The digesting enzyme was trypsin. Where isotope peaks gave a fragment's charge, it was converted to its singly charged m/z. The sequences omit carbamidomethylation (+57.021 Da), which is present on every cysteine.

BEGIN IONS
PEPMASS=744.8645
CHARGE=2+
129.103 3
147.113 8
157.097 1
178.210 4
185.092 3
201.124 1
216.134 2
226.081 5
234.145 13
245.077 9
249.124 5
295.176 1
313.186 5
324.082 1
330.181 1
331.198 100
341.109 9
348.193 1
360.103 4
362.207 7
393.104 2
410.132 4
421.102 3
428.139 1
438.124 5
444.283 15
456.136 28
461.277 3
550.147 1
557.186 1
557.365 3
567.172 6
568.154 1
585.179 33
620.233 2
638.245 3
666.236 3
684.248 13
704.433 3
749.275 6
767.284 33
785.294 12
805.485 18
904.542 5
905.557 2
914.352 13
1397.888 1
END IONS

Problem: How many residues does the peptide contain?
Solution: The peptide has 13 residues.

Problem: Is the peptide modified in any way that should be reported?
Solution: Yes, record cyclisation to pyroglutamate on the N-terminus.

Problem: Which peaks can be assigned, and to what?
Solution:
147.11: y1
234.15: y2
331.20: y3
444.28: y4
557.37: y5
704.43: y6
805.49: y7
226.08: b2
341.11: b3
456.14: b4
585.18: b5
684.25: b6
785.29: b7
129.10: y1-H2O
216.13: y2-H2O
313.19: y3-H2O
324.08: b3-NH3
438.12: b4-H2O
567.17: b5-H2O
568.15: b5-NH3
666.24: b6-H2O
767.28: b7-H2O
914.35: b8-H2O
428.14: a4
557.19: a5
157.10: internal PS-CO
185.09: internal PS
201.12: internal VT
245.08: internal DE
249.12: internal TF
330.18: internal VTF-H2O
348.19: internal VTF
360.10: internal DDE
362.21: internal TFL
461.28: internal VTFL

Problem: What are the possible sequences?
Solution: (-17.03)-QNDDEVTFLIPSK
Estimated confidence: very strong, 99%